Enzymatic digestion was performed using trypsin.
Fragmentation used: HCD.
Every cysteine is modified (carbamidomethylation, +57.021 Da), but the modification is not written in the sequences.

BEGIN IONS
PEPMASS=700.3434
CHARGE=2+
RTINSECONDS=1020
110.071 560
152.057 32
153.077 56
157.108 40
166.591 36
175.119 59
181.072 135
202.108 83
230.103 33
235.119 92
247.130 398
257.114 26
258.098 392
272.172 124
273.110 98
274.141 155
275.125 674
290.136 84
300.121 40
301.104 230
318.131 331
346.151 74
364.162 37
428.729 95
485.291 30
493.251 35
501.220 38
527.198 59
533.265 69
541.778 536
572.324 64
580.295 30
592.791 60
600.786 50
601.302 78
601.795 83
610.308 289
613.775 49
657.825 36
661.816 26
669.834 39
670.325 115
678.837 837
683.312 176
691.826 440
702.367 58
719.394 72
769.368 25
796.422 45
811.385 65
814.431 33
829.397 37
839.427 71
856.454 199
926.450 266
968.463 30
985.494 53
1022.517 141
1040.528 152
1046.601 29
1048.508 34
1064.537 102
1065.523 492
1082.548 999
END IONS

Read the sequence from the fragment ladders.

The uncharged mass of the precursor at m/z 700.3434 (2+) is 1398.672 Da.

y series, reading in from the C-terminus, initial value water plus a proton (19.018):
y1 175.119: +156.101 = R
y2 272.172: +97.053 = P
y4 485.291: +213.119 = a mass that would fit G + R, or N + V
y5 572.324: +87.033 = S
y6 719.394: +147.070 = F
y7 856.454: +137.060 = H
y8 985.494: +129.040 = E
y9 1082.548: +97.054 = P
The last y ion falls 317.13 short of MH+, which corresponds to a mass that would fit M + W

b series read N-terminus first; origin at a proton (1.007):
b1 181.072: +180.065 = H with the terminal +43.01
b2 318.131: +137.059 = H

Sequence with mass gaps: [Carbamyl]-HHPEHFS{213.119}PR.

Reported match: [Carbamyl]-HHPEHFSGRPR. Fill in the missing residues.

213.119: GR, 213.123 by calculation
Calculated mass 1398.665 Da; observed 1398.672 Da.

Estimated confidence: 99%
Annotation: 110.071 Imm-H; 153.077 a1; 157.108 y1-H2O; 175.119 y1; 181.072 b1; 235.119 int(HP); 272.172 y2; 290.136 a2; 300.121 b2-H2O; 318.131 b2; 346.151 int(HPE-H2O); 364.162 int(HPE); 428.729 y7(2+); 485.291 y4; 493.251 y8(2+); 501.220 int(HPEH); 533.265 y9-NH3(2+); 541.778 y9(2+); 572.324 y5; 601.302 y10-H2O(2+); 601.795 y10-NH3(2+); 610.308 y10(2+); 691.826 parent-NH3(2+); 702.367 y6-NH3; 719.394 y6; 839.427 y7-NH3; 856.454 y7; 968.463 y8-NH3; 985.494 y8; 1064.537 y9-H2O; 1065.523 y9-NH3; 1082.548 y9